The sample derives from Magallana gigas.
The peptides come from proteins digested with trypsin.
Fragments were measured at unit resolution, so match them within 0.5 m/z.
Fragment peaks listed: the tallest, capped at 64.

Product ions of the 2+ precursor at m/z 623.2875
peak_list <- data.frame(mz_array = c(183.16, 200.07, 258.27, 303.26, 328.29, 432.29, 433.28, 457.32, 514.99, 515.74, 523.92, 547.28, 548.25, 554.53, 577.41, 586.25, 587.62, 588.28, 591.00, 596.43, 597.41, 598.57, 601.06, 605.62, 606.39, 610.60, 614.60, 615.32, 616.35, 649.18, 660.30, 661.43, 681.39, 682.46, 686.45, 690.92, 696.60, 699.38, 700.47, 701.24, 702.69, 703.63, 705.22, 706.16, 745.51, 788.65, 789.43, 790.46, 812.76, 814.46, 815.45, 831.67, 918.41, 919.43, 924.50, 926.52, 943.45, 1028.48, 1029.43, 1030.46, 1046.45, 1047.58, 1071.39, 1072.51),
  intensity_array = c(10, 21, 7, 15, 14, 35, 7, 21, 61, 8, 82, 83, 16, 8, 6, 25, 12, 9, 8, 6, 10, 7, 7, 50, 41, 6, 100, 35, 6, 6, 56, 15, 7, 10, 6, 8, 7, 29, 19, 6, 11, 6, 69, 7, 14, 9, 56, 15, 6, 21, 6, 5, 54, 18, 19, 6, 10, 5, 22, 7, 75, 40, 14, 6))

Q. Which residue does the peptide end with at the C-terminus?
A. R (arginine).

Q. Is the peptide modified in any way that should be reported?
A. No, nothing to report.

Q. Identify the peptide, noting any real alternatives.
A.
1. AQQEELDEQR (0.99)

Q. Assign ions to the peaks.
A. b2-NH3 (183.16), b2 (200.07), y2 (303.26), b3 (328.29), y3 (432.29), y3 M+1 (433.28), b4 (457.32), y8²⁺ (523.92), y4 (547.28), y4 M+1 (548.25), b5 (586.25), precursor-H2O²⁺ (614.60), y5 (660.30), y5 M+1 (661.43), b6-H2O (681.39), b6 (699.38), y6 (789.43), y6 M+1 (790.46), b7 (814.46), b7 M+1 (815.45), y7 (918.41), y7 M+1 (919.43), b8-NH3 (926.52), b8 (943.45), y8-H2O (1028.48), y8-NH3 (1029.43), y8-NH3 M+1 (1030.46), y8 (1046.45), y8 M+1 (1047.58), b9 (1071.39), b9 M+1 (1072.51)

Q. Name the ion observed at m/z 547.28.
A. That's y4 at m/z 547.28, in other words the last 4 residues (DEQR), charge 1+.